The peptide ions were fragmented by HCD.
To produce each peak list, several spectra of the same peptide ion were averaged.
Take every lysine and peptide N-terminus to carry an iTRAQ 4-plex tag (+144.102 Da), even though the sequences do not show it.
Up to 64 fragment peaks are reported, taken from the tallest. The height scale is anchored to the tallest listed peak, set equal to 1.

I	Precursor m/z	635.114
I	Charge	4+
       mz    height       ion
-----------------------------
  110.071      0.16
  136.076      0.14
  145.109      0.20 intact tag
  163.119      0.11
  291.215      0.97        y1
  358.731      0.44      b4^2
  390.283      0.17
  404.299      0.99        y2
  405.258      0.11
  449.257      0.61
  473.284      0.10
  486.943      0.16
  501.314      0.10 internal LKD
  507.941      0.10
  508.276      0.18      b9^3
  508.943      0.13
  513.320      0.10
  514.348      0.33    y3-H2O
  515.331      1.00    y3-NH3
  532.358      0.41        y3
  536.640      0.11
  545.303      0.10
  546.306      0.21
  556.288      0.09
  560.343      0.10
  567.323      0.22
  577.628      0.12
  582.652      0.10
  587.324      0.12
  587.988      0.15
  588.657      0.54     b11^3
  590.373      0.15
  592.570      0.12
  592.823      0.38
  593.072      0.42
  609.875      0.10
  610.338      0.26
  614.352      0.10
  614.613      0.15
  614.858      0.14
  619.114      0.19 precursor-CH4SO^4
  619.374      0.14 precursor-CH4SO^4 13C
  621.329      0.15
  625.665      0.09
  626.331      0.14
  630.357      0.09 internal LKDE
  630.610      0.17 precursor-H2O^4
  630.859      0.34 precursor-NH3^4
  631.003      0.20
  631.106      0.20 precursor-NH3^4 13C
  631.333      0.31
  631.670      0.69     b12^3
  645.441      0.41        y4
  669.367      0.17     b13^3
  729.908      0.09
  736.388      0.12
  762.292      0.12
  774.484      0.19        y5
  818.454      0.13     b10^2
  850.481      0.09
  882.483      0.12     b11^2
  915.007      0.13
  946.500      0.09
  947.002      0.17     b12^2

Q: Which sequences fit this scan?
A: ALKDEEKM[+15.9949]ELQEIQLK
Chance of being right: 0.99
Other contenders: none close